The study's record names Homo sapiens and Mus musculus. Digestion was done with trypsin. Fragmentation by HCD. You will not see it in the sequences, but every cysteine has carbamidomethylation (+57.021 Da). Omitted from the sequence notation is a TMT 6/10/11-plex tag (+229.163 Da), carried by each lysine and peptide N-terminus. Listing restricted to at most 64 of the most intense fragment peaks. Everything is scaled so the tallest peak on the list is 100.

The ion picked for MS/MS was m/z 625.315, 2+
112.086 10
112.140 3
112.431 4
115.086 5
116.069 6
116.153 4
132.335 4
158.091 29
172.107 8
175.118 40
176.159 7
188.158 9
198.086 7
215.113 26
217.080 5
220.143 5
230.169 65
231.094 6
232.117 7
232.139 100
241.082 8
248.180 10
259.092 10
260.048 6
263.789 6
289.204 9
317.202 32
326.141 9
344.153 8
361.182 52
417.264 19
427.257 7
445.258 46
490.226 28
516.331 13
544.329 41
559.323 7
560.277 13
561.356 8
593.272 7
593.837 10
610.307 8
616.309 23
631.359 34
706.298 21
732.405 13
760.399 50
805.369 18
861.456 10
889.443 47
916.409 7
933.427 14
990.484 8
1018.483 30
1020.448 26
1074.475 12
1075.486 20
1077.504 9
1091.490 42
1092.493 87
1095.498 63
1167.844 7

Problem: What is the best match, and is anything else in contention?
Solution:
1. SQVSEEEGR: near certain, 99%

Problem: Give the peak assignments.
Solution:
y1 175.118
y2 232.139
y3 361.182
y4 490.226
y6 706.298
y7 805.369
y8 933.427
b1 317.202
b2 445.258
b3 544.329
b4 631.359
b5 760.399
b6 889.443
b7 1018.483
y1-NH3 158.091
y2-NH3 215.113
y3-NH3 344.153
y8-NH3 916.409
a1 289.204
a2 417.264
a3 516.331
a5 732.405
a7 990.484
precursor-H2O++ 616.309
int. SE 217.080
int. EE-H2O 241.082
int. EE 259.092
Imm-R-NH3 112.086
intact tag 230.169

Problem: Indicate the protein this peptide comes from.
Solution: Protein 4.1 (Epb41, P48193, Mus musculus), residues 94 to 102.

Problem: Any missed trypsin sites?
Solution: Missed cleavages: none.

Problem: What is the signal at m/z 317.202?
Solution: m/z 317.202 is labelled b1, which refers to the first residue (S), charge 1+.

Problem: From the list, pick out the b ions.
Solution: b1, b2, b3, b4, b5, b6 and b7.